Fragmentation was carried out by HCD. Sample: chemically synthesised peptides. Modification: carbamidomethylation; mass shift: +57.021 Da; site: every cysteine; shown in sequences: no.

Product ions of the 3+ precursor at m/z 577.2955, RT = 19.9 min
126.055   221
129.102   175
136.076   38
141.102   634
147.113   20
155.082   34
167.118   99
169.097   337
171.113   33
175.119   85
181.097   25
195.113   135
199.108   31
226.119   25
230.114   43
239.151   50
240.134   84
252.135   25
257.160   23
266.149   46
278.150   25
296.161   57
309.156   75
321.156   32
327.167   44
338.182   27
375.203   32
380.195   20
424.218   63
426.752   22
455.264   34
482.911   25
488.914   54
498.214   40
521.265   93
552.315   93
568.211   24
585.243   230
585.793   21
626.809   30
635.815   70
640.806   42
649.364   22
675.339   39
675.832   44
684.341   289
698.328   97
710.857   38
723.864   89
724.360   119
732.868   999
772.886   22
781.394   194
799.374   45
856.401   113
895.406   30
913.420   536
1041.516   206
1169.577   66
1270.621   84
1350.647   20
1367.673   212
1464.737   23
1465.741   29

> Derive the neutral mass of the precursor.
From (m/z − 1.00728) × 3 we get 1728.865 Da.

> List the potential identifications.
APPPPTQKGGTISCYR (99%)

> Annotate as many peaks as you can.
175.12 is y1, 338.18 is y2, 498.21 is y3, 585.24 is y4, 698.33 is y5, 799.37 is y6, 856.40 is y7, 913.42 is y8, 1041.52 is y9, 521.27 is y9^2+, 1169.58 is y10, 1270.62 is y11, 635.82 is y11^2+, 1367.67 is y12, 684.34 is y12^2+, 1464.74 is y13, 732.87 is y13^2+, 488.91 is y13^3+, 781.39 is y14^2+, 169.10 is b2, 266.15 is b3, 321.16 is y2-NH3, 895.41 is y8-H2O, 626.81 is y11-H2O^2+, 1350.65 is y12-NH3, 675.34 is y12-H2O^2+, 675.83 is y12-NH3^2+, 723.86 is y13-H2O^2+, 724.36 is y13-NH3^2+, 772.89 is y14-NH3^2+, 141.10 is a2, 167.12 is int PP-CO, 171.11 is int PT-CO, 181.10 is int PT-H2O, 195.11 is int PP, 199.11 is int PT, 230.11 is int TQ, 257.16 is int QK, 278.15 is int PPT-H2O, 296.16 is int PPT, 309.16 is int PTQ-H2O, 327.17 is int PTQ, 424.22 is int PPTQ, 455.26 is int PTQK, 552.32 is int PPTQK, 649.36 is int PPPTQK, 136.08 is imm Y, 1465.74 is y13 iso1